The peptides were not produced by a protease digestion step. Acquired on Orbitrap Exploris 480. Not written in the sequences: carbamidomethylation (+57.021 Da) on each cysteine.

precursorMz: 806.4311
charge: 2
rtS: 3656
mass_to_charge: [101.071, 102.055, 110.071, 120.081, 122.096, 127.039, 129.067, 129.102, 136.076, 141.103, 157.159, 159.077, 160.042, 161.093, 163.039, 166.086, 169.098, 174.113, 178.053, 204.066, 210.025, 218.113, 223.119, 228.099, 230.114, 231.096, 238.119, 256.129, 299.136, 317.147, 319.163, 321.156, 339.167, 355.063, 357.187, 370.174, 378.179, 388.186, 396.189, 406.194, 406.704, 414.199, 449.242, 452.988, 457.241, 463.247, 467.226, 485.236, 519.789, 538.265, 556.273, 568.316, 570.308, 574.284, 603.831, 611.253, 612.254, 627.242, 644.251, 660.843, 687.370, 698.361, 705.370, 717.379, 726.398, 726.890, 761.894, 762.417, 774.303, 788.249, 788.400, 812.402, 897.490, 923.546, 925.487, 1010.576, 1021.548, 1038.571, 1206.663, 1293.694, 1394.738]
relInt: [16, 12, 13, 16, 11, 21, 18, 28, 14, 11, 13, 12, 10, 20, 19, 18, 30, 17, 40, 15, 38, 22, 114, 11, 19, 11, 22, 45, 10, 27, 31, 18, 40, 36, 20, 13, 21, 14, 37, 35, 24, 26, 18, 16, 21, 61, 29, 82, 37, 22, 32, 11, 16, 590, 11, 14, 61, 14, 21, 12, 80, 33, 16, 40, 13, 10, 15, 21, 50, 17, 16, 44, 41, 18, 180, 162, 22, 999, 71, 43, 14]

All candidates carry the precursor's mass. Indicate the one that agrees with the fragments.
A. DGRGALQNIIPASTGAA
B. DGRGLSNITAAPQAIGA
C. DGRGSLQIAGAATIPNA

A, sequence DGRGALQNIIPASTGAA. Looking at matched b and y ions, we get 20 for A, 1 for B and 1 for C.

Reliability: high, 99%
Fragment ions: imm(Q) at 101.07; internal GA at 129.07; internal PA-CO at 141.10; internal AS at 159.08; y2 at 161.09; internal PA at 169.10; y3 at 218.11; internal TGA at 230.11; internal PAS-H2O at 238.12; internal PAS at 256.13; internal ASTG at 317.15; y4 at 319.16; y5-H2O at 388.19; y5 at 406.19; b8 2+ at 406.70; internal PASTG at 414.20; b9 2+ at 463.25; internal PASTGA at 485.24; b10 2+ at 519.79; y7-H2O at 556.27; b11 2+ at 568.32; b6 at 570.31; y7 at 574.28; b12 2+ at 603.83; y8 at 687.37; b7 at 698.36; b15-H2O 2+ at 717.38; b16 2+ at 761.89; b8 at 812.40; a9 at 897.49; b9 at 925.49; a10 at 1010.58; b10-NH3 at 1021.55; b10 at 1038.57; b12 at 1206.66; b13 at 1293.69; b14 at 1394.74